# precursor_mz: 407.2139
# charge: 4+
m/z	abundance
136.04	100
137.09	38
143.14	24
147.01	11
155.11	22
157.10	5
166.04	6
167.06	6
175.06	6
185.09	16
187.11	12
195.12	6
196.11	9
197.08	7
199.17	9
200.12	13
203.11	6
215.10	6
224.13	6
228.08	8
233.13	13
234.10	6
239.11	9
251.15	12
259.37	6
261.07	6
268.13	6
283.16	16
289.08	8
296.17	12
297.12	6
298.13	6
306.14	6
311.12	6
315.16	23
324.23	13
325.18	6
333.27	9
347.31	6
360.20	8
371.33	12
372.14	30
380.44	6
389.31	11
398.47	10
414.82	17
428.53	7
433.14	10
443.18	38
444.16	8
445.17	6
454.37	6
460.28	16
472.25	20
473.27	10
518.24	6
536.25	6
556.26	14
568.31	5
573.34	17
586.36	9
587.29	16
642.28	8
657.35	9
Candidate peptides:
1. YFLHTGHLTIAGC(+57.02)K(+8.01) (prob. 0.99)
Modified residues: carbamidomethylation on C13 and a heavy SILAC label on K14; Molecular formula: C68[13C]6H112N18[15N]2O19S; Theoretical neutral mass: 1624.8275 Da; Mass error: -0.6 ppm; Intensity explained: 35%; Backbone bonds with an ion: 8 of 13; Species: Homo sapiens; Order taken from the database: Y1-F2, L3-G6, H7-L8
Annotated peaks: 136.04 is imm(Y); 443.18 is y4; 372.14 is y3; 315.16 is y2; 155.11 is y1; 283.16 is a2; 556.26 is y5; 657.35 is y6; 360.20 is b6²⁺; 444.16 is y4 M+1; 311.12 is b2; 454.37 is y8²⁺

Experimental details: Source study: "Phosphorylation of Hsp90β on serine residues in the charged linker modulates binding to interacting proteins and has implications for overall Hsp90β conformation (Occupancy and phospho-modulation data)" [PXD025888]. The sample material stems from Homo sapiens. The instrument was Orbitrap Fusion. Fragment tolerance: 0.5 m/z.